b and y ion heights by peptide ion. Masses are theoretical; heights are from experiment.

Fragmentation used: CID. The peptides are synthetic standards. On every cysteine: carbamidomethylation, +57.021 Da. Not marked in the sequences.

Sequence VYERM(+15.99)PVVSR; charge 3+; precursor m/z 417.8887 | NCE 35
175.119	2	y1
262.151	4	y2
263.139	15	b2
279.174	7	y5 2+
348.163	12	b5 2+
361.219	40	y3
392.182	2	b3
396.689	32	b6 2+
430.742	10	y7 2+
446.223	28	b7 2+
460.288	2	y4
495.263	100	y8 2+
495.758	56	b8 2+
557.341	9	y5
576.795	37	y9 2+
695.318	5	b5

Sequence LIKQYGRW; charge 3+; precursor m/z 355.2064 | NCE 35
205.097	2	y1
227.175	9	b2
242.168	3	b4 2+
291.145	3	y4 2+
323.700	3	b5 2+
418.220	11	y3
419.222	100	y6 2+
430.261	4	b7 2+
475.764	53	y7 2+
483.329	7	b4
581.283	4	y4
709.342	3	y5

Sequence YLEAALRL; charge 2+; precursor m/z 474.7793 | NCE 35
277.155	47	b2
288.203	9	y2
336.706	1	y6 2+
393.248	1	y7 2+
401.287	16	y3
406.197	16	b3
409.232	45	b7 2+
543.361	35	y5
548.271	8	b5
661.356	5	b6
672.404	100	y6
785.488	3	y7
817.457	9	b7

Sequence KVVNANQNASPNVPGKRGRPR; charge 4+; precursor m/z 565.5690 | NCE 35
228.171	1	b2
313.685	3	b6 2+
327.239	4	b3
377.714	3	b7 2+
385.249	2	y6 2+
411.914	46	y11 3+
413.760	1	y7 2+
428.273	2	y3
434.735	14	b8 2+
441.282	30	b4
462.286	16	y8 2+
464.604	8	y13 3+
470.254	37	b9 2+
485.294	5	y4
502.618	9	y14 3+
511.820	3	y9 2+
512.319	5	b5
513.770	26	b10 2+
540.294	14	b16 3+
545.305	14	y15 3+
568.842	1	y10 2+
583.319	3	y16 3+
606.998	5	y17 3+
611.334	2	b18 3+
617.368	100	y11 2+
619.318	3	b12 2+
626.362	5	b6
641.395	1	y5
645.012	7	y18 3+
660.884	91	y12 2+
663.368	2	b19 3+
668.852	2	b13 2+
678.035	9	y19 3+
695.719	4	b20 3+
696.403	32	y13 2+
711.058	17	y20 3+
717.378	2	b14 2+
745.889	2	b15 2+
753.424	20	y14 2+
754.421	8	b7
868.464	3	b8
939.501	4	b9
1026.533	5	b10

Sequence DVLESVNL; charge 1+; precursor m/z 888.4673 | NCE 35
328.187	7	b3
432.245	11	y4
457.229	23	b4
544.261	23	b5
561.288	16	y5
643.330	100	b6
674.372	30	y6
757.373	67	b7

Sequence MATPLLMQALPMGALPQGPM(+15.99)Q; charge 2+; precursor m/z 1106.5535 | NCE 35
391.165	1	y3
448.186	5	y4
627.353	2	b6
673.297	54	y6
758.394	2	b7
786.381	15	y7
886.453	2	b8
914.440	5	y9
957.490	7	b9
1070.574	59	b10
1142.533	100	y11
1255.617	7	y12
1298.667	2	b12
1326.654	2	y13
1426.725	5	b14
1454.713	4	y14
1539.810	21	b15
1585.754	1	y15

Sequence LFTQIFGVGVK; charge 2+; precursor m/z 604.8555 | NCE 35
230.150	4	y5 2+
246.181	2	y2
261.160	24	b2
303.203	23	y3
362.207	11	b3
402.271	6	y4
424.255	1	y8 2+
459.293	30	y5
474.779	44	y9 2+
490.266	8	b4
548.313	8	y10 2+
719.445	35	y7
750.419	13	b6
807.440	3	b7
847.504	24	y8
906.508	20	b8
948.551	100	y9
963.530	3	b9
1062.598	12	b10
1095.620	3	y10

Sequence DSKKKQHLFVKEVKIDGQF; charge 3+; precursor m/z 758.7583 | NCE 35
294.145	5	y2
331.161	5	b3
351.166	7	y3
426.738	12	b7 2+
459.256	14	b4
466.193	9	y4
483.280	35	b8 2+
532.293	16	y9 2+
556.814	44	b9 2+
579.277	9	y5
581.827	9	y10 2+
587.351	12	b5
606.348	100	b10 2+
655.361	19	y11 2+
670.396	70	b11 2+
707.372	28	y6
711.903	16	y12 2+
715.410	35	b6
734.917	37	b12 2+
784.451	46	b13 2+
806.441	26	y7
844.462	21	y14 2+
848.499	33	b14 2+
852.469	16	b7
905.041	19	b15 2+
908.509	65	y15 2+
935.483	49	y8
962.554	91	b16 2+
965.553	21	b8
972.557	77	y16 2+
991.065	12	b17 2+
1036.604	7	y17 2+
1055.094	40	b18 2+
1063.578	40	y9
1112.621	7	b9
1162.647	19	y10
1211.690	7	b10
1309.715	9	y11

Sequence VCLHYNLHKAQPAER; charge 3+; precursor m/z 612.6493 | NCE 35
175.119	2	y1
260.106	13	b2
373.190	4	b3
375.199	2	y3
400.225	18	y7 2+
468.754	12	y8 2+
472.251	30	y4
510.249	10	b4
519.253	11	b8 2+
525.296	4	y9 2+
582.318	20	y10 2+
583.300	53	b9 2+
600.310	21	y5
618.819	4	b10 2+
663.849	21	y11 2+
671.347	55	y6
673.313	10	b5
682.848	10	b11 2+
732.379	74	y12 2+
787.356	4	b6
788.921	100	y13 2+
799.442	20	y7
831.414	11	b14 2+
868.936	12	y14 2+
900.440	10	b7
936.501	4	y8
1037.499	11	b8
1049.585	2	y9
1163.628	2	y10